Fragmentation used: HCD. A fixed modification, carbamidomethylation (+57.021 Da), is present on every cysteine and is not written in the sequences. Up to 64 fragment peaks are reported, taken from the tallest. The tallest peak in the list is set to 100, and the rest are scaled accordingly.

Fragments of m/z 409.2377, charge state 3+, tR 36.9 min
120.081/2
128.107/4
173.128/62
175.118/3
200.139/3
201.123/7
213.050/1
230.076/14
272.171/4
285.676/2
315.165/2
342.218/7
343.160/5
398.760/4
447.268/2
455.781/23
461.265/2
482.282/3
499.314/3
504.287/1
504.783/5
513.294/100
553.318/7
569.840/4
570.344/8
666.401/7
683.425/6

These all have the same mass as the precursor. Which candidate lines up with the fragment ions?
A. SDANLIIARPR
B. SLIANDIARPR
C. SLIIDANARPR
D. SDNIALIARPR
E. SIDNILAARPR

Option E. b and y ions matched in the spectrum: 4 for A, 6 for B, 6 for C, 5 for D and 11 for E.

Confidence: confident
Peaks accounted for: 513.294 is y9++; 173.128 is a2; 455.781 is y8++; 230.076 is int(DN); 570.344 is y5; 553.318 is y5-NH3; 666.401 is y6-NH3; 342.218 is y6++; 201.123 is b2; 683.425 is y6; 343.160 is int(IDN); 504.783 is y9-NH3++; 398.760 is y7++; 272.171 is y2; 569.840 is y10++; 482.282 is y4-NH3; 175.118 is y1; 447.268 is y8-NH3++; 285.676 is y5++; 504.287 is y9-H2O++